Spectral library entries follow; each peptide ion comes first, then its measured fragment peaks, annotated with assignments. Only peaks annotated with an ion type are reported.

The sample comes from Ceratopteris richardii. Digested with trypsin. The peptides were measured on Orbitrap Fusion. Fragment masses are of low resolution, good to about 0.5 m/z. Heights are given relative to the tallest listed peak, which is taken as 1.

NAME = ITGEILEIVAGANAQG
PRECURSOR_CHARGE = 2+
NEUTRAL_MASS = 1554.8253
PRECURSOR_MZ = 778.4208
ProductMz, Rel. Int., Ion
514.1, 0.30, b5
517.3, 0.29, y6
588.4, 0.51, y7
687.5, 1.00, y8
756.4, 0.29, b7
869.4, 0.83, b8
870.4, 0.41, b8 13C
968.5, 0.95, b9
1167.7, 0.98, b12
1352.8, 0.28, b14
How sure: 99%

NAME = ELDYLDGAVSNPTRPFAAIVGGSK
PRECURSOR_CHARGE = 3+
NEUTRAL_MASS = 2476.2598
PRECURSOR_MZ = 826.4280
ProductMz, Rel. Int., Ion
340.1, 0.03, b3-H2O
503.2, 0.12, b4-H2O
504.1, 0.02, b4-H2O 13C
521.3, 0.03, b4
616.3, 0.10, b5-H2O
617.3, 0.03, b5-H2O 13C
634.3, 0.05, b5
635.3, 0.02, b5 13C
651.0, 0.29, y13++
708.1, 0.25, y14++
731.3, 0.04, b6-H2O
749.3, 0.06, b6
750.4, 0.03, b6 13C
751.6, 0.53, y15++
766.5, 0.08, b14++
788.3, 0.06, b7-H2O
789.3, 0.02, b7-H2O 13C
801.1, 0.44, y16++
836.7, 0.05, y17++
859.4, 0.10, b8-H2O
860.4, 0.04, b8-H2O 13C
865.2, 0.56, y18++
877.4, 0.04, b8
922.7, 1.00, y19++
946.5, 0.17, y10
947.5, 0.09, y10 13C
958.4, 0.09, b9-H2O
976.4, 0.06, b9
977.4, 0.02, b9 13C
979.2, 0.50, y20++
1045.4, 0.02, b10-H2O
1060.8, 0.20, y21++
1063.5, 0.03, b10
1064.5, 0.02, b10 13C
1118.3, 0.37, y22++
1177.6, 0.02, b11
How sure: 99%